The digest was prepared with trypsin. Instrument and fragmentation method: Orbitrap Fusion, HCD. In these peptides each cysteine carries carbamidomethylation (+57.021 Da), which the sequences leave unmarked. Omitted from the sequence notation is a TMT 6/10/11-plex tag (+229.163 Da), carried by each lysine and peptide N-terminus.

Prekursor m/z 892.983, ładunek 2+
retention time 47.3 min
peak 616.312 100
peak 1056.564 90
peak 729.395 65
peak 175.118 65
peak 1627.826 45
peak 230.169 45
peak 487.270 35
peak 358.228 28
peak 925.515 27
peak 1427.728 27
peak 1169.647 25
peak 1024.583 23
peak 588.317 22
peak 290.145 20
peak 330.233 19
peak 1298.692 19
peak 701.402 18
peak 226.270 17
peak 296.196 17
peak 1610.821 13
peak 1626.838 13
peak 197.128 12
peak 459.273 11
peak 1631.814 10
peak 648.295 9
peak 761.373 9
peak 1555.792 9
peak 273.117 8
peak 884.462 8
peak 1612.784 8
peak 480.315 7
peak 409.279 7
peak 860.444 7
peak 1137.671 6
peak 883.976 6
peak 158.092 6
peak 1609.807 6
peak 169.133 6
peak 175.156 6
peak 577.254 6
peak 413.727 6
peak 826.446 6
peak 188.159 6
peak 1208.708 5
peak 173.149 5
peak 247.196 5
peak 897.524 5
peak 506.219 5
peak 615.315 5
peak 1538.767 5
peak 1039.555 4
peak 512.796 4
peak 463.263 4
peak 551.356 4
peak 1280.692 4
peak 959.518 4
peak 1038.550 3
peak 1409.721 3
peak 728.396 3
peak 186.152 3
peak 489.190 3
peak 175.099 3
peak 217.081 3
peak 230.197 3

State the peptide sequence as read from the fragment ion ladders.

In neutral form, the 2+ precursor at m/z 892.983 has a mass of 1783.951 Da.

y series | from C-terminus | start H2O + H+ (19.018):
y1 175.118: +156.100 = R
y2 290.145: +115.027 = D
y4 506.219: +216.074 = a gap that could be D + T, or E + S
y5 577.254: +71.035 = A
y6 648.295: +71.041 = A
y7 761.373: +113.078 = L/I
y8 860.444: +99.071 = V
y9 959.518: +99.074 = V
y10 1056.564: +97.046 = P
y11 1169.647: +113.083 = L/I
y12 1298.692: +129.045 = E
y13 1427.728: +129.036 = E
Intact peptide (MH+) less the final y ion: 357.23 = Q with the terminal +229.16

Reading from the N-terminal end, the b series starts at a proton (1.007):
b1 358.228: +357.221 = Q with the terminal +229.16
b2 487.270: +129.042 = E
b3 616.312: +129.042 = E
b4 729.395: +113.083 = L/I
b5 826.446: +97.051 = P
b6 925.515: +99.069 = V
b7 1024.583: +99.068 = V
b8 1137.671: +113.088 = L/I
b9 1208.708: +71.037 = A

Combined: QEELPVVLAA[216.074]DR. These steps give only the mass of each gap. L is written for L/I.

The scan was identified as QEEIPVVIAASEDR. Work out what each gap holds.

The gap of 216.074 is SE, calculated 216.075.
Peptide mass: 1783.952 Da (calculated).

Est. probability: 99%
Matched peaks: 175.118 y1 | 290.145 y2 | 506.219 y4 | 577.254 y5 | 648.295 y6 | 761.373 y7 | 860.444 y8 | 959.518 y9 | 1056.564 y10 | 1169.647 y11 | 1298.692 y12 | 1427.728 y13 | 358.228 b1 | 487.270 b2 | 616.312 b3 | 729.395 b4 | 826.446 b5 | 925.515 b6 | 1024.583 b7 | 1137.671 b8 | 1208.708 b9 | 158.092 y1-17 | 273.117 y2-17 | 489.190 y4-17 | 1038.550 y10-18 | 1409.721 y13-18 | 330.233 a1 | 459.273 a2 | 588.317 a3 | 701.402 a4 | 897.524 a6 | 883.976 parent-18(2+) | 884.462 parent-17(2+) | 169.133 int. PV-28 | 197.128 int. PV | 217.081 int. SE | 296.196 int. PVV | 409.279 int. IPVV | 480.315 int. PVVIA | 551.356 int. PVVIAA | 230.169 intact tag | 1039.555 y10-18+i